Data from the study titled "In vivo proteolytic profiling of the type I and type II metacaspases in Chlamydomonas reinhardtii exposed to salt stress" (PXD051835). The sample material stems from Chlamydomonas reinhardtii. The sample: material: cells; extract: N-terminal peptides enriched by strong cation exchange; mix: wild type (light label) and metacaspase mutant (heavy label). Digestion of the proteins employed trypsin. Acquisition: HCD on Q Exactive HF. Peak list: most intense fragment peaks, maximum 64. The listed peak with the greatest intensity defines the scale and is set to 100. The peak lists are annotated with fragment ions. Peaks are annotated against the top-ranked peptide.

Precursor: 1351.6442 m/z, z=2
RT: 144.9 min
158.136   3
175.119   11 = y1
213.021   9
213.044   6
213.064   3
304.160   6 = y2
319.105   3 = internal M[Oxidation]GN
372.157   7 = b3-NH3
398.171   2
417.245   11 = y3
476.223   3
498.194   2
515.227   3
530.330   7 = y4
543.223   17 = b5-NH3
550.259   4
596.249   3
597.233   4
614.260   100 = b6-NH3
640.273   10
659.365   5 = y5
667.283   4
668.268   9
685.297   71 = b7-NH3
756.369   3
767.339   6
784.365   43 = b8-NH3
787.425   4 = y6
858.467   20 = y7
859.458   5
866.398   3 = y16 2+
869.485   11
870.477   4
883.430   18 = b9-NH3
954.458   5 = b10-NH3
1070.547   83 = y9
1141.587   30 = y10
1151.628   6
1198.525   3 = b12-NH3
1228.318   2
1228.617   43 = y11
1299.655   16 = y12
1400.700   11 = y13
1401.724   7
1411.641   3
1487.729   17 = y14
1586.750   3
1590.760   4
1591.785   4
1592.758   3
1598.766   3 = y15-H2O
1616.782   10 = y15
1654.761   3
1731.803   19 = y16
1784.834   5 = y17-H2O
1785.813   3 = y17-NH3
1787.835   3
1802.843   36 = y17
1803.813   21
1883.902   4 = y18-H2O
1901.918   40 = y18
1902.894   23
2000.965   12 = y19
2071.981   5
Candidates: {"QLM[Oxidation]GNAAVVADESTASAPDAQEILER": "99%"}
Calculated monoisotopic mass: 2701.2865 Da | Error: -4.7 ppm | Bond coverage: 18 of 25 | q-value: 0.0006 | From protein: Protein phosphatase (CHLRE_06g256300v5, A0A2K3DMB9) | Taxon: Chlamydomonas reinhardtii | Observed mass: 2701.274 Da